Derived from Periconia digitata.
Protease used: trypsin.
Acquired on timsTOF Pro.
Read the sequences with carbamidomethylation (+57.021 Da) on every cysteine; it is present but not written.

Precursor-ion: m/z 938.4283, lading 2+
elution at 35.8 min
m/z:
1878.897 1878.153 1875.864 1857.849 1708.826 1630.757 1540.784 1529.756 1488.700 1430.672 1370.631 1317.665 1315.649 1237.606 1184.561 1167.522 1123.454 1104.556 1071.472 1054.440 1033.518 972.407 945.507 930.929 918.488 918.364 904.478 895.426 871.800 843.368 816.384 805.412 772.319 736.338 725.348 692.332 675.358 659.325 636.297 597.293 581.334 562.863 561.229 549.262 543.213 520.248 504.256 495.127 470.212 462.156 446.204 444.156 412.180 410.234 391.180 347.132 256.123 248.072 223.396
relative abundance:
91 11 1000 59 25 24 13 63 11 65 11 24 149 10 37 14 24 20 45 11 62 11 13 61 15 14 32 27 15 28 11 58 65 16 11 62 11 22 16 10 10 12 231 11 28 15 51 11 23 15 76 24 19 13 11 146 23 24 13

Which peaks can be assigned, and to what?
y3 = 391.180, y6 = 692.332, y7 = 805.412, y8 = 904.478, y9 = 1033.518, y10 = 1104.556, y12 = 1315.649, y13 = 1430.672, y14 = 1529.756, b2 = 248.072, b3 = 347.132, b4 = 446.204, b5 = 561.229, b7 = 772.319, b8 = 843.368, b9 = 972.407, b10 = 1071.472, b11 = 1184.561, b5-H2O = 543.213, b10-NH3 = 1054.440, b11-NH3 = 1167.522, prec = 1875.864, internal PNAE = 412.180

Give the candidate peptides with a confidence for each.
SCVVDPNAEVLGMLDEK
Reliability: 99%

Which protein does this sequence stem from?
CN hydrolase domain-containing protein (PDIGIT_LOCUS1626, A0A9W4U3K4), residues 277 to 293.